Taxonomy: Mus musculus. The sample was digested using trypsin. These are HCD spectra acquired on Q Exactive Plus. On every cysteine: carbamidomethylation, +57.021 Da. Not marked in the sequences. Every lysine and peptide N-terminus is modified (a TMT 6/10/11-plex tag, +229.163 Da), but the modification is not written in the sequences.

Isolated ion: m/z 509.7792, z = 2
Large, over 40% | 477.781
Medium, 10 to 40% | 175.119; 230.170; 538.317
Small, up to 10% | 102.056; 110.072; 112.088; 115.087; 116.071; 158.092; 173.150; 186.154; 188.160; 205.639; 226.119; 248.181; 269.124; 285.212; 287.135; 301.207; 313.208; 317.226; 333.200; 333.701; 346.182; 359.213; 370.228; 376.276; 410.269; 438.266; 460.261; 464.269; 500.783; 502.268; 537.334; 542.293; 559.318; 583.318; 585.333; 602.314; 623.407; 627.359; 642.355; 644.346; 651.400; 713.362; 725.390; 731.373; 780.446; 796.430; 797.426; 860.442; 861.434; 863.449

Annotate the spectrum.
477.781 [p-CH4SO 2+], 175.119 [y1], 230.170 [intact tag], 538.317 [b4-CH4SO], 642.355 [y6], 651.400 [b5-CH4SO], 158.092 [y1-NH3], 780.446 [b6-CH4SO], 602.314 [b4], 287.135 [y2-NH3], 585.333 [y5], 370.228 [b2-CH4SO], 500.783 [p-H2O 2+], 112.088 [immonium R-NH3], 102.056 [immonium E]

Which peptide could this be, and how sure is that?
#1 M[+15.9949]GPAIER: 0.95

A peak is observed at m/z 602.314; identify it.
The identity of the m/z 602.314 peak is b4: the first 4 residues (MGPA), charge 1+.

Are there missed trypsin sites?
The peptide contains none.

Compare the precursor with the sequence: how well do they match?
The calculated value is m/z 509.7813, and the resulting error is -4.1 ppm.